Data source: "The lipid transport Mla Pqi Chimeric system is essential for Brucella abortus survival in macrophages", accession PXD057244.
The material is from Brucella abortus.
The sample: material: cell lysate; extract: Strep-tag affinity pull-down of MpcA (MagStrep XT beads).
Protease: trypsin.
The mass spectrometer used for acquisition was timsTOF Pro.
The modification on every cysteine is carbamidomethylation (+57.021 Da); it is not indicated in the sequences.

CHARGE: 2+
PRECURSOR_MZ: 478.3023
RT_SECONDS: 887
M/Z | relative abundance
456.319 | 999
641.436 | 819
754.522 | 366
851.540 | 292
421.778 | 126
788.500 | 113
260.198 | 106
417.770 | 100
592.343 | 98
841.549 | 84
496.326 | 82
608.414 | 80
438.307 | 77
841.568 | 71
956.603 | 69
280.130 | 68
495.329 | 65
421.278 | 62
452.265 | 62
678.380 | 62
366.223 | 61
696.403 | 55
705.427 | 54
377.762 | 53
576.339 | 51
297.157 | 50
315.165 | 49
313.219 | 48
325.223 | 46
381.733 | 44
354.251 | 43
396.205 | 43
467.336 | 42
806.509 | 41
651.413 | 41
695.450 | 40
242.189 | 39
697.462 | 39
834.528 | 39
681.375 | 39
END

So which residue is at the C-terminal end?
K, that is, lysine.

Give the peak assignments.
260.198 [y2] | 456.319 [y4] | 641.436 [y6] | 754.522 [y7] | 377.762 [y7^2+] | 841.549 [y8] | 421.278 [y8^2+] | 315.165 [b3] | 696.403 [b7] | 438.307 [y4-H2O] | 297.157 [b3-H2O] | 325.223 [int. KPV]

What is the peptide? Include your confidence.
1. NSLGKPVLK (99%)